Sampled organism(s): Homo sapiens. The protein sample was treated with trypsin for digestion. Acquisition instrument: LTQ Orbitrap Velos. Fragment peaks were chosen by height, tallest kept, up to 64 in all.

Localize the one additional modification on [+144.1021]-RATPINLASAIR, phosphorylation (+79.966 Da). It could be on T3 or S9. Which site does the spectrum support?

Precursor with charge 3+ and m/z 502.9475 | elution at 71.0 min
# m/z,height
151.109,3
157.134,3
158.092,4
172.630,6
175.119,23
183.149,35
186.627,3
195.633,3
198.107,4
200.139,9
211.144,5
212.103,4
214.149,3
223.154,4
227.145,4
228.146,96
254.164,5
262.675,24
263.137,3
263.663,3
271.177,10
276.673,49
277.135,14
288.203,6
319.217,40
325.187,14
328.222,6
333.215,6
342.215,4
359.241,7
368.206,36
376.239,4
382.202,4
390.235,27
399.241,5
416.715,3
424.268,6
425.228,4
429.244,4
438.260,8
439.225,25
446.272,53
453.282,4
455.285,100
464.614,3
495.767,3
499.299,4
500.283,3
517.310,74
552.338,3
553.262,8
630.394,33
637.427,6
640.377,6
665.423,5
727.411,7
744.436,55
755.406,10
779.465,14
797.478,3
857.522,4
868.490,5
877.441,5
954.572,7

Take y_4 at 446.272, y_5 at 517.310 and y_7 at 744.436: this evidence fits T3 and not S9. The site turns out to be T3: [+144.1021]-RAT[+79.9663]PINLASAIR.

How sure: 0.99
Annotation:
  151.109 b_1^2
  158.092 y_1-NH3
  175.119 y_1
  183.149 int. PI-CO
  186.627 b_2^2
  211.144 int. PI
  228.146 b_3-H3PO4^2
  271.177 y_2-NH3
  276.673 b_4-H3PO4^2
  277.135 b_3^2
  288.203 y_2
  325.187 int. PIN
  333.215 b_5-H3PO4^2
  342.215 y_3-NH3
  359.241 y_3
  382.202 b_5^2
  390.235 b_6-H3PO4^2
  429.244 y_4-NH3
  439.225 b_6^2
  446.272 y_4
  455.285 b_3-H3PO4
  495.767 b_7^2
  499.299 y_5-H2O
  500.283 y_5-NH3
  517.310 y_5
  552.338 b_4-H3PO4
  553.262 b_3
  630.394 y_6
  665.423 b_5-H3PO4
  727.411 y_7-NH3
  744.436 y_7
  779.465 b_6-H3PO4
  857.522 y_8
  877.441 b_6
  954.572 y_9